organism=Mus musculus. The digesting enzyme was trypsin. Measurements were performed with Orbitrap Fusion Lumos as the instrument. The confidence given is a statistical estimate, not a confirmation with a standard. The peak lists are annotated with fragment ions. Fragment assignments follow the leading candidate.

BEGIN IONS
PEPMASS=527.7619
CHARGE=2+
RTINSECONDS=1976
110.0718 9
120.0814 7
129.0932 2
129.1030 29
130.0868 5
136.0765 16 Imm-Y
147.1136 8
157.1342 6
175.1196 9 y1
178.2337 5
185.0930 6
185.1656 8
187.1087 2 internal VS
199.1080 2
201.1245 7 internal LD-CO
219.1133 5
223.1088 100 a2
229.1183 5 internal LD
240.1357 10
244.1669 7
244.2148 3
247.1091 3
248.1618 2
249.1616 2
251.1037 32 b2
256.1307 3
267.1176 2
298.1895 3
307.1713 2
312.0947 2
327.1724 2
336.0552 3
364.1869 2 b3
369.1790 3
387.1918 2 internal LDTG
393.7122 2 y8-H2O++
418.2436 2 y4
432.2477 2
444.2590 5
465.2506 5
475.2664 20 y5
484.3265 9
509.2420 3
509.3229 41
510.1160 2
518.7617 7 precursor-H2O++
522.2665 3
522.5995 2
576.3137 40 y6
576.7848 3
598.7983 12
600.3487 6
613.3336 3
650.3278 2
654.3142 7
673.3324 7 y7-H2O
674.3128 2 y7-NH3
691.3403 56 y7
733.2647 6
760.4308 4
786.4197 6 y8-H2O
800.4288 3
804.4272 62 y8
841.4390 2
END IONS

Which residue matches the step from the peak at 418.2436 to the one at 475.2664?
They sit 57.0228 apart, and that matches glycine (G) (residue mass 57.0215).

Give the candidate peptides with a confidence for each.
SYLDTGGVSR
Confidence: confident

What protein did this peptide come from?
Formin-like protein 1 (Fmnl1, Q9JL26), residues 89 to 98.